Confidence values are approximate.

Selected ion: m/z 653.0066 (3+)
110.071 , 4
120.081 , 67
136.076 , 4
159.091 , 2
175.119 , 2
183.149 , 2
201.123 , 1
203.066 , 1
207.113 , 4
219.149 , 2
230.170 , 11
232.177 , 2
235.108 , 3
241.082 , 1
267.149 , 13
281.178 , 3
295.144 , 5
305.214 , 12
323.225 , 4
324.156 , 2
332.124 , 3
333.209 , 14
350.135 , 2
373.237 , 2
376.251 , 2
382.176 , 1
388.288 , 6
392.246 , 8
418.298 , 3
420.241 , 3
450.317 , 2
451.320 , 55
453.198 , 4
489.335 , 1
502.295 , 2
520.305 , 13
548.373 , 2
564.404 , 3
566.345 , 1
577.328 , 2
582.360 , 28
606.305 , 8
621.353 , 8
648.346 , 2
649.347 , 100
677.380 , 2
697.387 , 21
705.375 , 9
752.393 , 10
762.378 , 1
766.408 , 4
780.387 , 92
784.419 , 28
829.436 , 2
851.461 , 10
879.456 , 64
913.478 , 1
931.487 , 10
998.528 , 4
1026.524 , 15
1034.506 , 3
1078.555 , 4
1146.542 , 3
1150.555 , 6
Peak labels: y1 (451.320); y2 (582.360); y3 (697.387); y4 (784.419); y5 (931.487); y6 (1078.555); b1 (392.246); b2 (520.305); b3 (649.347); b4 (780.387); b5 (879.456); b6 (1026.524); y4-H2O (766.408); y5-H2O (913.478); b2-H2O (502.295); b4-H2O (762.378); a3 (621.353); a4 (752.393); a5 (851.461); a6 (998.528); internal SD (203.066); internal FS-CO (207.113); internal FS (235.108); internal FF-CO (267.149); internal FF (295.144); internal FSD-H2O (332.124); internal FSD (350.135); internal FFS (382.176); immonium F (120.081); cleaved tag (305.214)
Leading candidate: [TMTpro]-SQEMVFFSDMK[TMTpro]
Confidence: secure, 99%
Modifications: a TMTpro tag on the N-terminus and a TMTpro tag on K11
Elemental formula: C75[13C]14H139N15[15N]4O25S2
Precursor mass error: -0.1 ppm
From protein: Thrombospondin-1 (Thbs1, P35441)
Protein positions: 1154-1164
Taxon: Mus musculus
Precursor neutral mass: 1955.998 Da
Termini: one end was not made by the enzyme

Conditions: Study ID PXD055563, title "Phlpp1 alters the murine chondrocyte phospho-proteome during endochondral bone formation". The specimen is from Mus musculus. Conditions of this sample: material: chondrocytes; extract: total protein (unenriched); fraction: 07. The enzyme used for digestion was trypsin. MS instrument: Orbitrap Fusion Lumos.